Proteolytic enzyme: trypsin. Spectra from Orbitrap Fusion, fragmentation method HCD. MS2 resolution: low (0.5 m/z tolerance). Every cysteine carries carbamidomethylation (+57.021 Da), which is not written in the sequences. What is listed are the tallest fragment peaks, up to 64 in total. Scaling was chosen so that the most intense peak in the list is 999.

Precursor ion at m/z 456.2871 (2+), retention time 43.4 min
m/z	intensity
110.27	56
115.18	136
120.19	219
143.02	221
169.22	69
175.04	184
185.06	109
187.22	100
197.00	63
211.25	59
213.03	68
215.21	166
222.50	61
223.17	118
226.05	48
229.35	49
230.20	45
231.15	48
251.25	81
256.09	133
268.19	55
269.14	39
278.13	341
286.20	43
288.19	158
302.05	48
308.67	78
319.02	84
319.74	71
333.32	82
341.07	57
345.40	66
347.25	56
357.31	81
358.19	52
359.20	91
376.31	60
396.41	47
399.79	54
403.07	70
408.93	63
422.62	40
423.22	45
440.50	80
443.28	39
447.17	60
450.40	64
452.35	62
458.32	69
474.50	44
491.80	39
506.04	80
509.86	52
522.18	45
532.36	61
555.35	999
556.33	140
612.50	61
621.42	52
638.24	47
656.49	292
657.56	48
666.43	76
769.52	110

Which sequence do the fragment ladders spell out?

The neutral mass of the precursor (m/z 456.2871, 2+) is 910.560 Da.

y series, C-terminal residue first, counted from water plus a proton (19.018):
y1 175.04: +156.02 = R
y2 288.19: +113.15 = L/I
y3 359.20: +71.01 = A
y4 458.32: +99.12 = V
y5 555.35: +97.03 = P
y6 656.49: +101.14 = T
y7 769.52: +113.03 = L/I
Mass difference, last y ion to MH+: 142.05 = perhaps A + A

In the b series, reading runs from the N-terminus and begins at a proton (1.007):
b2 143.02: +142.01 = perhaps A + A
b3 256.09: +113.07 = L/I
b4 357.31: +101.22 = T

Together the steps give [gap 142.01]LTPVALR, with each open stretch written as its mass. Any L could be I.

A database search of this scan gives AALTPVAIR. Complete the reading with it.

Gap 142.01 -> AA (142.074)
The whole peptide comes to 910.560 Da, against 910.560 measured.

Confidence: 0.99
Identified fragments: y1 175.04, y2 288.19, y3 359.20, y4 458.32, y5 555.35, y5++ 278.13, y6 656.49, y7 769.52, b2 143.02, b3 256.09, b4 357.31, a2 115.18, y5 iso1 556.33, y6 iso1 657.56